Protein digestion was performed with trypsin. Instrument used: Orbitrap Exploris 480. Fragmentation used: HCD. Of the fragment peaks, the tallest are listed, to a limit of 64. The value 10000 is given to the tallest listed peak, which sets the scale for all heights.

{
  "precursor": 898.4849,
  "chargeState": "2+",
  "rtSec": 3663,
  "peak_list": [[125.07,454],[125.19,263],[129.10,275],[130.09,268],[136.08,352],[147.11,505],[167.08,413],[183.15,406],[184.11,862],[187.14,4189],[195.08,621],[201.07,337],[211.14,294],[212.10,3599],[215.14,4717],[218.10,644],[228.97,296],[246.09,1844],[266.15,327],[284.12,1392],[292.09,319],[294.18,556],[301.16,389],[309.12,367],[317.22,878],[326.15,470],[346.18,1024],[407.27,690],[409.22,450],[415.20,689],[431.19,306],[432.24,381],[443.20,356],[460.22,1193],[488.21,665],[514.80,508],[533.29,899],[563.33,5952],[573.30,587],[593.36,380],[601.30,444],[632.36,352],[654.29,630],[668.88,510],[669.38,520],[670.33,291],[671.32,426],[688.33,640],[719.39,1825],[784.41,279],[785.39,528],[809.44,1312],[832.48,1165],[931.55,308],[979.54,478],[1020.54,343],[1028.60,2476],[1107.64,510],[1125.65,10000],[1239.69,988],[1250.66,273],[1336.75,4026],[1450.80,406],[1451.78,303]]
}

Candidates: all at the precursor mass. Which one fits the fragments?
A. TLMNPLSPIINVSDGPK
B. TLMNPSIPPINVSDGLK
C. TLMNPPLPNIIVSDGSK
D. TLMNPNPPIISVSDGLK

TLMNPNPPIISVSDGLK (D). Compare the matched b and y ions: 8 for A, 10 for B, 8 for C and 16 for D.

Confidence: 99%
Fragment ions: y11 = 1125.65 | y11++ = 563.33 | b2 = 215.14 | a2 = 187.14 | y13 = 1336.75 | NP internal = 212.10 | y10 = 1028.60 | MN internal = 246.09 | b4 = 460.22 | b3 = 346.18 | y12 = 1239.69 | y3 = 317.22 | NP-CO internal = 184.11 | MN-CO internal = 218.10 | b6-NH3 = 654.29 | y13++ 13C = 669.38 | y13++ = 668.88 | y11-H2O = 1107.64 | y10++ = 514.80 | y1 = 147.11 | NPN internal = 326.15 | b6 = 671.32 | PI-CO internal = 183.15 | y14 = 1450.80 | y4 = 432.24 | b4-NH3 = 443.20 | y9 = 931.55 | PI internal = 211.14 | y1-H2O = 129.10 | y1-NH3 = 130.09